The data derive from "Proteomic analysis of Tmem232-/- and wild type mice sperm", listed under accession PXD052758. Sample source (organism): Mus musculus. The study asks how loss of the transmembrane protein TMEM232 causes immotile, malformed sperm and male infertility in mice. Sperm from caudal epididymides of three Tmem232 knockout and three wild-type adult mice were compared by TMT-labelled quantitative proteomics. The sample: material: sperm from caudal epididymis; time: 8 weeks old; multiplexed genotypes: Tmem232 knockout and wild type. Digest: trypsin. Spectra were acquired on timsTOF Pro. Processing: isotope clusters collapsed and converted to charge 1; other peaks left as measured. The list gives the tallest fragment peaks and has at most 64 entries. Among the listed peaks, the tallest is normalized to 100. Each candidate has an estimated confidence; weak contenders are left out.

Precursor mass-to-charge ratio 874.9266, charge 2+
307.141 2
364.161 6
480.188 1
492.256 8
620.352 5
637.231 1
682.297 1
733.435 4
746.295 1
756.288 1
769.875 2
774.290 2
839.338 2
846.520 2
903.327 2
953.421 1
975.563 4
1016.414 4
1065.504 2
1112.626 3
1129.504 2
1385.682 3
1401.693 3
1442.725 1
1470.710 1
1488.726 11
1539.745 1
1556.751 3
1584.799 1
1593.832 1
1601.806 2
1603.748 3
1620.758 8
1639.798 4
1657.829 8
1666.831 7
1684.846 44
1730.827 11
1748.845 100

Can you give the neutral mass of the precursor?
Neutral mass: 1747.839 Da; formula: (m/z − 1.00728) × 2.

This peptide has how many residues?
Peptide length = 14 residues.

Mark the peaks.
307.14 is y2 +C[+57.0215]K | 364.16 is y3 +G | 492.26 is y4 +K | 620.35 is y5 +K | 733.44 is y6 +L | 846.52 is y7 +L | 975.56 is y8 +E | 1112.63 is y9 +H | 1401.69 is y11 +C[+57.0215]E | 1488.73 is y12 +S | 1601.81 is y13 +L | 637.23 is b5 | 774.29 is b6 +H | 903.33 is b7 +E | 1016.41 is b8 +L | 1129.50 is b9 +L | 1385.68 is b11 +KK | 1442.73 is b12 +G | 1470.71 is y12-H2O | 1584.80 is y13-NH3 | 756.29 is b6-H2O | 839.34 is b7-CH4SO | 1065.50 is b9-CH4SO | 746.30 is a6 | 1748.85 is p

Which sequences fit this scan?
M[+15.9949]LSC[+57.0215]EHELLKKGC[+57.0215]K
Probability: 99%

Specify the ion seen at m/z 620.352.
m/z 620.352: y5, the last 5 residues (KKGCK), charge 1+.